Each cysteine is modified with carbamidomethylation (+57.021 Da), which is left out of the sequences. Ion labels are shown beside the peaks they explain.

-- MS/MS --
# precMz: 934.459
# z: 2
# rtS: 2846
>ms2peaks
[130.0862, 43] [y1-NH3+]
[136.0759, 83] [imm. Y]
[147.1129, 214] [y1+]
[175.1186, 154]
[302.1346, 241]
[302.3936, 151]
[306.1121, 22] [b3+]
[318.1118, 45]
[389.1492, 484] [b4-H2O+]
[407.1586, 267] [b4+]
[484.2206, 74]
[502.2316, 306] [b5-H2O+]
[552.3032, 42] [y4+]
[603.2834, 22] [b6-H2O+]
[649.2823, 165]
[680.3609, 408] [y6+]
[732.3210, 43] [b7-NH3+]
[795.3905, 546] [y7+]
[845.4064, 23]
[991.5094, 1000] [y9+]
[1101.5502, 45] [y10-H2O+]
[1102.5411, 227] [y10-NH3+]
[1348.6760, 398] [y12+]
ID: ASM(ox)TITQQPVN(deam)GAYEIK (very strong)
Modifications: oxidation on M3 and deamidation on N11
Intensity explained: 83%
Bonds covered: 8 of 16
Order not shown by the fragments: A1-M3, T6-Q8, P9-V10, G12-A13, Y14-I16

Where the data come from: The protease here was trypsin. For these measurements the instrument was Q Exactive.